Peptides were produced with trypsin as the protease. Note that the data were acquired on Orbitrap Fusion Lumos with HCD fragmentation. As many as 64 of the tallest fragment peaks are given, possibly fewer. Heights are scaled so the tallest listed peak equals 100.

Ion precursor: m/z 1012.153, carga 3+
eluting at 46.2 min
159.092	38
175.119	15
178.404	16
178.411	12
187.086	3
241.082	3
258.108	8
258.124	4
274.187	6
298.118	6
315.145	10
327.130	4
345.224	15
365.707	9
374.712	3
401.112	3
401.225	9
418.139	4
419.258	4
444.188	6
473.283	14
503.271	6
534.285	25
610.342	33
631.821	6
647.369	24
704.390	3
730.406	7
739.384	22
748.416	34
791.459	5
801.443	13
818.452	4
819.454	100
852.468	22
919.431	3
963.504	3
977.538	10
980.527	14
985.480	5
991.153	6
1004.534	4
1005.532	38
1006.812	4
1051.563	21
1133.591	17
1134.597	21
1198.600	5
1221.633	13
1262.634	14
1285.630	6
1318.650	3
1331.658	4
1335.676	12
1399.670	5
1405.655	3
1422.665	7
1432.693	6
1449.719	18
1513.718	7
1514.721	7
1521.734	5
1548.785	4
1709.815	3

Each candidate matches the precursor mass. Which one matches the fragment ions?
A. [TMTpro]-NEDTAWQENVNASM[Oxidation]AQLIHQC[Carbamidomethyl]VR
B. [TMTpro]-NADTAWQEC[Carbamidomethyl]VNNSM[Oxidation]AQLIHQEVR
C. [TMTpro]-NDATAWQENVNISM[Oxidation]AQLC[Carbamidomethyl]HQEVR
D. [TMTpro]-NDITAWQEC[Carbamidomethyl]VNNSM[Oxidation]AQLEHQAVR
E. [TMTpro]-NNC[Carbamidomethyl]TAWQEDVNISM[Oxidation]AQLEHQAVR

Option D. The b and y ions that match come to 3 for A, 4 for B, 5 for C, 23 for D and 12 for E.

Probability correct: 0.99
Annotation:
- Imm-W, 159.092
- y1+, 175.119
- internal QE, 258.108
- internal AW, 258.124
- y2+, 274.187
- internal WQ, 315.145
- y3+, 345.224
- internal QEC[Carbamidomethyl], 418.139
- b1+, 419.258
- internal WQE, 444.188
- y4+, 473.283
- b2+, 534.285
- y5+, 610.342
- b3+, 647.369
- b4-H2O+, 730.406
- y6+, 739.384
- b4+, 748.416
- a5+, 791.459
- b5-H2O+, 801.443
- b5+, 819.454
- y7+, 852.468
- y8-NH3+, 963.504
- a6+, 977.538
- y8+, 980.527
- b6+, 1005.532
- y9+, 1051.563
- b7+, 1133.591
- y10-CH4SO+, 1134.597
- y10+, 1198.600
- y11-CH4SO+, 1221.633
- b8+, 1262.634
- y11+, 1285.630
- y12-CH4SO+, 1335.676
- y12+, 1399.670
- b9+, 1422.665
- y13-CH4SO+, 1449.719
- y13+, 1513.718
- y13+ iso1, 1514.721
- b10+, 1521.734
- y14-CH4SO+, 1548.785